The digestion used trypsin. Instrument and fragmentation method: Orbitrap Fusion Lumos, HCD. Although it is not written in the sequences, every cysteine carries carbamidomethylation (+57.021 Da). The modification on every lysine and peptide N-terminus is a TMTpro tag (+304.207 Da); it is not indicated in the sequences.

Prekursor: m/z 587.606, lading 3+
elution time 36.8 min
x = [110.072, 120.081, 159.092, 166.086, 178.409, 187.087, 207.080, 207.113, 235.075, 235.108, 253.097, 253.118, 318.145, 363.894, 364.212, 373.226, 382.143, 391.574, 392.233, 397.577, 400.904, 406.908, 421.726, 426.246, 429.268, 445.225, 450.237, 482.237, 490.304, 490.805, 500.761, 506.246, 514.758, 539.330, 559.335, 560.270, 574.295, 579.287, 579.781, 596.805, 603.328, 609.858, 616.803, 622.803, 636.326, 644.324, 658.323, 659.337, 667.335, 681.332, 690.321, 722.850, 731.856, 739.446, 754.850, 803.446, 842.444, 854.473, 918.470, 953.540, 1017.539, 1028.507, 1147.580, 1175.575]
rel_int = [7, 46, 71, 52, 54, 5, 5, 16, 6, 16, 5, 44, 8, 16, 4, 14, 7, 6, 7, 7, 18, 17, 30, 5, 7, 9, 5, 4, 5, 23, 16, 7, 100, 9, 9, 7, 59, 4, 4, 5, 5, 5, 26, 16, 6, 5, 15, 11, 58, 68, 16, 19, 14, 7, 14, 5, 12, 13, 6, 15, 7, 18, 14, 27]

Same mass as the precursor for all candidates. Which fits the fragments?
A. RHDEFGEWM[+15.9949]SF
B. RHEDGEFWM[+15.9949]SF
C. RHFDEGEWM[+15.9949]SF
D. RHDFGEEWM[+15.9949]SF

B, which is RHEDGEFWM[+15.9949]SF. b and y ions that find a matching peak: 7 for A, 11 for B, 6 for C and 5 for D.

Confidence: 99%
Fragment ions: 110.072 imm H, 120.081 imm F, 159.092 imm W, 166.086 y1+, 207.080 internal-M[+15.9949]S-CO, 235.075 internal-M[+15.9949]S, 235.108 y2-H2O+, 253.118 y2+, 364.212 b3++, 382.143 y3-H2O+, 421.726 b4++, 450.237 b5++, 506.246 b6-NH3++, 514.758 b6++, 579.287 b7-H2O++, 579.781 b7-NH3++, 681.332 b8++, 754.850 b9++, 842.444 b4+, 1028.507 b6+, 1147.580 a7+, 1175.575 b7+